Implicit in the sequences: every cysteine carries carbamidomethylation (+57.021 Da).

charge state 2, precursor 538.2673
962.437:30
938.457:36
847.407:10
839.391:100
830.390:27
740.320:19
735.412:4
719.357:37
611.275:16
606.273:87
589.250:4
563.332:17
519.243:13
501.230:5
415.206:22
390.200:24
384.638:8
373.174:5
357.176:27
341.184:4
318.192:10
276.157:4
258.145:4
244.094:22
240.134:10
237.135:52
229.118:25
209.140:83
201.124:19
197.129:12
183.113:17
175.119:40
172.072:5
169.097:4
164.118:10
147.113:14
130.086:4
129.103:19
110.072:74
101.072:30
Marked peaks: 606.273 (y5), 719.357 (y6), 101.072 (Q immonium), 962.437 (y8), 357.176 (b3), 830.390 (y7-NH3), 229.118 (b2), 390.200 (y3), 415.206 (y7-H2O^2), 201.124 (a2), 129.103 (y1-H2O), 147.113 (y1), 519.243 (y4), 847.407 (y7), 373.174 (y3-NH3), 501.230 (y4-H2O), 258.145 (y2-H2O), 130.086 (y1-NH3), 589.250 (y5-NH3), 276.157 (y2)
Peptide matches:
* LDQISENEK - 0.99
Mods: none
Elemental formula: C44H74N12O19
Calculated mass: 1074.5193 Da
Error: +0.7 ppm
Share of listed intensity explained: 43%
Cleavages seen: 8 of 8
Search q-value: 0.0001
Order not fixed by the main ion series: none

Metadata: The proteins underwent trypsin digestion. The instrument was Q Exactive.